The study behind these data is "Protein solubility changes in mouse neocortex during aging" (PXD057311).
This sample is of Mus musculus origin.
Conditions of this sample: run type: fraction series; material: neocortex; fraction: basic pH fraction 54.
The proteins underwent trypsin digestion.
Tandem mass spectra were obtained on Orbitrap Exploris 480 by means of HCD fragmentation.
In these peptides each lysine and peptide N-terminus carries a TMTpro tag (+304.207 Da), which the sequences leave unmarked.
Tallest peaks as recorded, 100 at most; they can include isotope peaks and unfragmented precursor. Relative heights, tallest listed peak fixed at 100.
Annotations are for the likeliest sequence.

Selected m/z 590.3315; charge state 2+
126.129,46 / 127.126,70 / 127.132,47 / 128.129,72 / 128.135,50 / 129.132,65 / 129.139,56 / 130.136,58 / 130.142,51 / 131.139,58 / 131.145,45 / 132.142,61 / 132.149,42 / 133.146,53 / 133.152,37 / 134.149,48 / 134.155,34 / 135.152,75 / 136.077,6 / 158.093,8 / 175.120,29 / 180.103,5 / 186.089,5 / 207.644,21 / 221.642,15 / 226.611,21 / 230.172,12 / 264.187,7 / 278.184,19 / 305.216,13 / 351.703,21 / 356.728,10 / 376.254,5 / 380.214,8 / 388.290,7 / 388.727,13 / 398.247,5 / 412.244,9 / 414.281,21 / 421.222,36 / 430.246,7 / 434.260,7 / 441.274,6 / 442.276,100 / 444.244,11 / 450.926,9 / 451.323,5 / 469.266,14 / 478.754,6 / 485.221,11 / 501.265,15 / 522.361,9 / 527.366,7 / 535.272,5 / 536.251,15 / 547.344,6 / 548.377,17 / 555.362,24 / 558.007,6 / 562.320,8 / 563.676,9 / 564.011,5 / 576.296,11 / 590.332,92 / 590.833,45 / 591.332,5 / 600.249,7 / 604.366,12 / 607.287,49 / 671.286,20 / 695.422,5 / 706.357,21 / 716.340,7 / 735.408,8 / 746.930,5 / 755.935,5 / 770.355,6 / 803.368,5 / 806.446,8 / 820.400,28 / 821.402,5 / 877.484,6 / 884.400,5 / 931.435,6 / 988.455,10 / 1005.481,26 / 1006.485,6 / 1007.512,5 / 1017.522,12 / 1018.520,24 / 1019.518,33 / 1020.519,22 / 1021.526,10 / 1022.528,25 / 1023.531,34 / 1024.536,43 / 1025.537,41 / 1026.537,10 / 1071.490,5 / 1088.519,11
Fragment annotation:
- y1 +R, 175.120
- y5, 576.296
- b1 +A, 376.254
- b3 +VE, 604.366
- b4 +M, 735.408
- b5 +A, 806.446
- b6 +A, 877.484
- y1-NH3, 158.093
- precursor++, 590.332
- whole tag, 305.216
- tag reporter, 126.129
- tag reporter, 127.126
- tag reporter, 127.132
- tag reporter, 128.129
- tag reporter, 128.135
- tag reporter, 129.132
- tag reporter, 129.139
- tag reporter, 130.136
- tag reporter, 130.142
- tag reporter, 131.139
- tag reporter, 131.145
- tag reporter, 132.142
- tag reporter, 132.149
- tag reporter, 133.146
- tag reporter, 133.152
- tag reporter, 134.149
- tag reporter, 134.155
- tag reporter, 135.152
- precursor++ iso1, 590.833
- precursor++ iso2, 591.332
Likeliest peptide: AVEMAAQR
Confidence in the match: 0.90
Runners-up: -
Mods: only the fixed ones
Monoisotopic mass: 1178.6402 Da
Precursor mass error: +7.0 ppm
Intensity explained: 54%
Bond coverage: 6 of 7
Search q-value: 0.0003
Order taken from the database: V2-E3
Probably co-isolated: HIM[Oxidation]GQNVADYM[Oxidation]R [z=3] - y3 485.221, b2 555.362, y4 600.249, y5 671.286, y6 770.355, y7 884.400